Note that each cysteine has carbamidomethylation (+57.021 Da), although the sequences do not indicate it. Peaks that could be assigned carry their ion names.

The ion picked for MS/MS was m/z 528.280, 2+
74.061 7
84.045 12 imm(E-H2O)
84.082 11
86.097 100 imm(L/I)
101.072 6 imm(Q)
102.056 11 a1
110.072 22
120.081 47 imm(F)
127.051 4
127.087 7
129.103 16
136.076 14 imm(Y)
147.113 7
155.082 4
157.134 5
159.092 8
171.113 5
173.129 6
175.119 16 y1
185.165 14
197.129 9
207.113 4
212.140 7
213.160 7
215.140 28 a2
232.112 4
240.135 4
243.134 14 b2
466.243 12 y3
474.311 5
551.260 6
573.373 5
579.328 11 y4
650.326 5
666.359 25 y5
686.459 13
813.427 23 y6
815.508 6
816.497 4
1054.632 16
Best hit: ELFSLYQR, confident, 99%
Mods: none
Calculated mass: 1054.5447 Da
Intensity explained: 60%
Organism: Enterobacter cloacae
Precursor neutral mass: 1054.545 Da
Order not shown by the fragments: E1-L2, Y6-Q7

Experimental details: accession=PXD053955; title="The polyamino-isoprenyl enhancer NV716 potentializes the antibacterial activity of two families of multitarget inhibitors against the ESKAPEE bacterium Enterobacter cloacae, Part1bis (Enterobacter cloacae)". This one is from Enterobacter cloacae. Sample details: strain: ATCC 23355; material: cell lysate; extract: streptavidin enrichment of click-labelled proteins. Peptides were produced with trypsin as the protease. MS used: Q Exactive Plus. The software merged each recognised isotope cluster into one peak at charge 1.